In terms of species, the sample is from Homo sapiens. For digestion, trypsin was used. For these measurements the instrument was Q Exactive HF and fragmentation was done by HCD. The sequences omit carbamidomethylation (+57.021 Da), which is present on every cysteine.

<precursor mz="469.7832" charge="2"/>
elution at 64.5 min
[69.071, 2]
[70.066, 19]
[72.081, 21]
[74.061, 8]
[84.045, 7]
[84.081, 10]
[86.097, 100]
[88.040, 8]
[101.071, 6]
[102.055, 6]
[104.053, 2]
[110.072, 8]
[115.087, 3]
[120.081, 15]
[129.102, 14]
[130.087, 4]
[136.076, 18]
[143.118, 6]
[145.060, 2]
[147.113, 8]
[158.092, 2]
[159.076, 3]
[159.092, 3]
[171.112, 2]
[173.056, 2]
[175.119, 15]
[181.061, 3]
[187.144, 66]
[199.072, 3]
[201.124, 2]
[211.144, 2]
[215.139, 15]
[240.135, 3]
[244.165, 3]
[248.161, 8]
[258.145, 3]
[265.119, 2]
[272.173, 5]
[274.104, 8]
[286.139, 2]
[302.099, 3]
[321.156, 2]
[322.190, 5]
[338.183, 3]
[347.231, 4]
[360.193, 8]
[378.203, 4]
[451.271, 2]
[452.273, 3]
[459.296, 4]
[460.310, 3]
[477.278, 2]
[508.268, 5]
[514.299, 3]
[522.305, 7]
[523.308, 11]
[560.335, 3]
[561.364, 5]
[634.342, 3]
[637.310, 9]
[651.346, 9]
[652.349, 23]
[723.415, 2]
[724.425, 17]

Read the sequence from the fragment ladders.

With a charge of 2+, the precursor at m/z 469.7832 amounts to 937.552 Da as a neutral molecule.

y ions, from the C-terminus, starting at water plus a proton (19.018):
y1 147.113: +128.095 = K
y2 248.161: +101.048 = T
y3 347.231: +99.070 = V
y4 460.310: +113.079 = L/I
y5 561.364: +101.054 = T
y6 724.425: +163.061 = Y
Intact peptide (MH+) less the final y ion: 214.13 = maybe L/I + T; order not shown

Take a proton (1.007) as the start and read the b series from the N-terminus:
b2 215.139: +214.132 = maybe L/I + T; order not shown
b3 378.203: +163.064 = Y

Result: <214.132>YTLVTK, incomplete where a mass is shown. L = Leu or Ile.

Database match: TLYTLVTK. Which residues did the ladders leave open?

The gap of 214.132 is TL, calculated 214.132.
Total: 937.548 Da calculated, 937.552 Da from the precursor.

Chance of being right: 99%
Annotation:
147.113	y(1)
248.161	y(2)
347.231	y(3)
460.310	y(4)
561.364	y(5)
724.425	y(6)
215.139	b(2)
378.203	b(3)
129.102	y(1)-H2O
130.087	y(1)-NH3
360.193	b(3)-H2O
74.061	a(1)
187.144	a(2)
201.124	internal VT
265.119	internal YT
72.081	imm V
84.081	imm K-NH3
86.097	imm L/I
136.076	imm Y